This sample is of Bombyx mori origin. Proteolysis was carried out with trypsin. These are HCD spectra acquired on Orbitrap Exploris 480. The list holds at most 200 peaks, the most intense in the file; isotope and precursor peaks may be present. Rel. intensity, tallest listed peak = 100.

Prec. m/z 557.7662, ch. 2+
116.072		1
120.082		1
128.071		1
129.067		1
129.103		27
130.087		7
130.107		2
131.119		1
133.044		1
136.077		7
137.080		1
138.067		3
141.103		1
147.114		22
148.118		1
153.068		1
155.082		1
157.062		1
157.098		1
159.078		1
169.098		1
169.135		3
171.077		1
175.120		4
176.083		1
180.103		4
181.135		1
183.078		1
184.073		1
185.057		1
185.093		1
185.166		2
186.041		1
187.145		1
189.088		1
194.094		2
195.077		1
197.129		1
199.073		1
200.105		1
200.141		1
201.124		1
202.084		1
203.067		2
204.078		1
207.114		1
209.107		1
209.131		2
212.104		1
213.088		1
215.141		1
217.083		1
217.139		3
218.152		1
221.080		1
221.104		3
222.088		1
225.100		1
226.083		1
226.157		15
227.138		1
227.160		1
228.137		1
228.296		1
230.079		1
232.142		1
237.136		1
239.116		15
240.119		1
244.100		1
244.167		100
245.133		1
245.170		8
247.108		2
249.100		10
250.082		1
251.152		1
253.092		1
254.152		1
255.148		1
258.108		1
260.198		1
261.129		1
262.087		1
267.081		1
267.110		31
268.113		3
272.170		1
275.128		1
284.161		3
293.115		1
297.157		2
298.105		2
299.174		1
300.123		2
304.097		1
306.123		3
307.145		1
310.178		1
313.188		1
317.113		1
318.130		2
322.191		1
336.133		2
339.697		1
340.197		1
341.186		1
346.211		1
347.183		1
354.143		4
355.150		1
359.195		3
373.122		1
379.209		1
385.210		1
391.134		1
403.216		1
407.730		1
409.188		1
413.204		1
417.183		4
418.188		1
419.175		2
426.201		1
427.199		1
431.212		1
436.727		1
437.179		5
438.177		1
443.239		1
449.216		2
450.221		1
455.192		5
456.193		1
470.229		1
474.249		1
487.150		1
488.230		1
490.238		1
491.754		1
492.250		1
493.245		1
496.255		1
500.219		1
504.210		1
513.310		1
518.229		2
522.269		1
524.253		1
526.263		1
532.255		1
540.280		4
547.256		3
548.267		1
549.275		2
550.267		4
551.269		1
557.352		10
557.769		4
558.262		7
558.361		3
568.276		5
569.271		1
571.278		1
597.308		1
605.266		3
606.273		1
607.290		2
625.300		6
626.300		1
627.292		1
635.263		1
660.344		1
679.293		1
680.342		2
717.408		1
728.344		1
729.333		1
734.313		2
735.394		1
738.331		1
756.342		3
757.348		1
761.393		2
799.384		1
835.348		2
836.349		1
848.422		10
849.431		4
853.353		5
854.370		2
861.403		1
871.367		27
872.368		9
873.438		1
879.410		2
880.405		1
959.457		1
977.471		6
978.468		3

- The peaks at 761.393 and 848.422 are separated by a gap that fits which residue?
  The gap is 87.029, which matches serine (S), residue mass 87.032.

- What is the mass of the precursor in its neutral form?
  It comes to 1113.518 Da, via (m/z − 1.00728) × 2.

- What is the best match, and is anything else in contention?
  1) HESTLGMDPK	near certain

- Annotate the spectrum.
  y1 +K 147.114, y2 +P 244.167, y3 +D 359.195, y4 +M 490.238, y5 +G 547.256, y6 +L 660.344, y7 +T 761.393, y8 +S 848.422, y9 +E 977.471, b2 +HE 267.110, b3 +S 354.143, b4 +T 455.192, b5 +L 568.276, b6 +G 625.300, b7 +M 756.342, b8 +D 871.367, y1-H2O 129.103, y1-NH3 130.087, y2-H2O 226.157, y2-NH3 227.138, y3-H2O 341.186, y9-H2O 959.457, b2-H2O 249.100, b3-H2O 336.133, b4-H2O 437.179, b5-H2O 550.267, b6-H2O 607.290, b7-H2O 738.331, b8-H2O 853.353, a2 239.116, a4 427.199, a5 540.280, a6 597.308, a7 728.344, precursor²⁺ 557.769, internal ST-H2O 171.077, internal DP-CO 185.093, internal TL-CO 187.145, internal ST 189.088, internal TL-H2O 197.129, internal ES-H2O 199.073, internal DP 213.088, internal TL 215.141, internal ES 217.083, internal EST-H2O 300.123, internal GMD 304.097, internal EST 318.130, internal LGMD 417.183, y1-H2O isotope 130.107, y1 isotope 148.118, y2-H2O isotope 227.160, a2 isotope 240.119, y2 isotope 245.170, b2 isotope 268.113, b3 isotope 355.150, internal LGMD isotope 418.188, b4 isotope 456.193, b5-H2O isotope 551.269, b6 isotope 626.300, b7 isotope 757.348, y8 isotope 849.431, b8 isotope 872.368, y9 isotope 978.468